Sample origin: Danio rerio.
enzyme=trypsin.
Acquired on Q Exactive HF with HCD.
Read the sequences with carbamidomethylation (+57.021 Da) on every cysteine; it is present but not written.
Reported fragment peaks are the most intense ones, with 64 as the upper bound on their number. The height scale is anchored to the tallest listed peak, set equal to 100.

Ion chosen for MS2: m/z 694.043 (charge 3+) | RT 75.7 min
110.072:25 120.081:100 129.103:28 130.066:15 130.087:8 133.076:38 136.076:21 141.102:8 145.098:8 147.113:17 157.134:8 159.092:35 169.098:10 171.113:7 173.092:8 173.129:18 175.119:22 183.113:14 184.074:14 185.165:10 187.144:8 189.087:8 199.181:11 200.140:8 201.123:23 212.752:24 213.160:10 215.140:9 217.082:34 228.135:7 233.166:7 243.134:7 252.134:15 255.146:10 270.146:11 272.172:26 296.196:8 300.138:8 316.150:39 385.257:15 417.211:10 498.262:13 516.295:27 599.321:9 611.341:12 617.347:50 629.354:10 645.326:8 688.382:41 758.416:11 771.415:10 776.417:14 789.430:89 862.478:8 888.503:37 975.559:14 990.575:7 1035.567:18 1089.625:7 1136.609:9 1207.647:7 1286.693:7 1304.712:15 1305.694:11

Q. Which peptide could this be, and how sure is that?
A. TDVLSLFPATFVTATMIPR
Probability: 99%

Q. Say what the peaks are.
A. 120.081: Imm-F, 141.102: internal-PA-CO, 145.098: internal-AT-CO, 169.098: internal-PA, 173.092: internal-AT, 173.129: internal-LS-CO, 175.119: y1, 183.113: internal-LS-H2O, 185.165: internal-VL-CO, 189.087: a2, 201.123: internal-LS, 213.160: internal-VL, 217.082: b2, 252.134: internal-PAT-H2O, 255.146: y2-NH3, 270.146: internal-PAT, 272.172: y2, 316.150: b3, 385.257: y3, 417.211: internal-FPAT, 498.262: b5-H2O, 516.295: y4, 611.341: b6-H2O, 617.347: y5, 629.354: b6, 688.382: y6, 758.416: b7-H2O, 771.415: y7-H2O, 776.417: b7, 789.430: y7, 888.503: y8, 1035.567: y9, 1136.609: y10, 1207.647: y11, 1286.693: y12-H2O, 1304.712: y12

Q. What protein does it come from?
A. ferroxidase (hephl1a, X1WD76), residues 319 to 337.